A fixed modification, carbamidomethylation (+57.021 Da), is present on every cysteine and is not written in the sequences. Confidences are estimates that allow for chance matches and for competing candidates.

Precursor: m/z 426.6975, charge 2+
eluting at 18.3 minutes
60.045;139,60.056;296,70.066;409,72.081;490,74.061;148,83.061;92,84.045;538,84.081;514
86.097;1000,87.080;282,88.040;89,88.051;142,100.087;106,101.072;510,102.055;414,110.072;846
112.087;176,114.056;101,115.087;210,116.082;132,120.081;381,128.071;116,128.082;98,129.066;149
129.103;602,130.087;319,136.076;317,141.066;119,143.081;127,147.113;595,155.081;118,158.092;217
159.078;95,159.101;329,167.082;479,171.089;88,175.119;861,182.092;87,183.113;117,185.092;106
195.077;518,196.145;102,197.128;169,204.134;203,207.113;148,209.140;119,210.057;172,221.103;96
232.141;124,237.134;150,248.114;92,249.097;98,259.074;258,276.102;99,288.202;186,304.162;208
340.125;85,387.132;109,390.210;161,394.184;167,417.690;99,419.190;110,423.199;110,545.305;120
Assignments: 175.119 y1, 304.162 y2, 419.190 y3, 158.092 y1-NH3, 182.092 b2-H2O, 101.072 a1, 417.690 p-H2O^2+, 60.045 S immonium, 84.045 E-H2O immonium, 88.040 D immonium, 102.055 E immonium, 112.087 R-NH3 immonium, 120.081 F immonium
Match: QASFDER
Certainty: highly likely
Chemical formula: C35H53N11O14; Theoretical neutral mass: 851.3773 Da; Intensity explained: 24%; Cleavages seen: 3 of 6; Protein: MRH domain-containing protein (CELE_F48E8.4, Q09396); Organism: Caenorhabditis elegans; Precursor neutral mass: 851.380 Da; Order not fixed by the main ion series: Q1-F4

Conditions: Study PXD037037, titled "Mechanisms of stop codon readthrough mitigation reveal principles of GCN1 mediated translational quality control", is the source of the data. The study covers Caenorhabditis elegans and Homo sapiens. Proteins were digested with trypsin. Instrument used: Q Exactive HF. Fragmentation used: HCD.